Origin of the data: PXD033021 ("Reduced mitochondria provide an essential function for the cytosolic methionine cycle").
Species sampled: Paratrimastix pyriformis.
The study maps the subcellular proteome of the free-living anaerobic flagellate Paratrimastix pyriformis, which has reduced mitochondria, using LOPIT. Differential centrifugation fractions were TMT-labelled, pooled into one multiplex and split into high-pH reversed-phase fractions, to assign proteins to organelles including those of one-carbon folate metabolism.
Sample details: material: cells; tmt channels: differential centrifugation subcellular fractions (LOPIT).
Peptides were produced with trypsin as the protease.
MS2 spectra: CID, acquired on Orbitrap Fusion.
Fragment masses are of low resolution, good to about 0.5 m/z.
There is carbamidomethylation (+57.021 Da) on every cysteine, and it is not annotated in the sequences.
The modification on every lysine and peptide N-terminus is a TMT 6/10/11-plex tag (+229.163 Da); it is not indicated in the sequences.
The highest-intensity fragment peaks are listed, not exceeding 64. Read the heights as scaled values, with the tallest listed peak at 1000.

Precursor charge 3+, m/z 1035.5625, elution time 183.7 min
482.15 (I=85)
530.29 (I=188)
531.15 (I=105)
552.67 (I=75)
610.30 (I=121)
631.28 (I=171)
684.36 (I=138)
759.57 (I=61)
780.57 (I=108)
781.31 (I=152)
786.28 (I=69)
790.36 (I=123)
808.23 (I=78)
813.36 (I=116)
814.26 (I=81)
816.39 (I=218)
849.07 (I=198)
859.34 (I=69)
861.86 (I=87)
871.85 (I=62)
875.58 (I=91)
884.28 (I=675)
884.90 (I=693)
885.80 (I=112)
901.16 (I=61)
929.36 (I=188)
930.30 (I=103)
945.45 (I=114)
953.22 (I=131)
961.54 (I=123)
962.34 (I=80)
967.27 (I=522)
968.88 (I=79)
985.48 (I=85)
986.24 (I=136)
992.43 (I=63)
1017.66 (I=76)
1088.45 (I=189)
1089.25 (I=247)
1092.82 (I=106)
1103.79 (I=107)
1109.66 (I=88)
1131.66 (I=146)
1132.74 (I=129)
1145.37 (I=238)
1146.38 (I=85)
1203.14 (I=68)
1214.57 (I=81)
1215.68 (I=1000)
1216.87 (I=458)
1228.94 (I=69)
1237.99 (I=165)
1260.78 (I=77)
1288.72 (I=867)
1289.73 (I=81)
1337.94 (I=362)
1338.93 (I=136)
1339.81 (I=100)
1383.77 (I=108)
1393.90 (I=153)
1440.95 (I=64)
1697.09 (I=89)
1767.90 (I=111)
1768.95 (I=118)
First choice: GAQVVECELPAGQQAPLVVLGQTPLLGM, 0.90
Modifications: only the fixed ones | Calculated monoisotopic mass: 3103.6613 Da | Error: +1.4 ppm | Share of listed intensity explained: 48% | Bonds covered: 11 of 27 | Species: Paratrimastix pyriformis | Observed mass: 3103.666 Da | Order taken from the database: G1-V5, C7-L9, P10-A11, G12-Q14, P16-V19, P24-M28
Labelled peaks: 530.29 = y5; 631.28 = y6; 684.36 = b5; 759.57 = y7; 813.36 = b6; 816.39 = y8; 849.07 = b14(2+); 875.58 = b15-H2O(2+); 884.90 = b15(2+); 929.36 = y9; 930.30 = y9 iso1; 945.45 = a7; 1088.45 = b19(2+); 1109.66 = y11-H2O; 1145.37 = b20(2+); 1215.68 = b9; 1216.87 = b9 iso1; 1237.99 = b22(2+); 1337.94 = y13; 1338.93 = y13 iso1; 1383.77 = b11; 1440.95 = b26-H2O(2+); 1767.90 = b15; 1768.95 = b15 iso1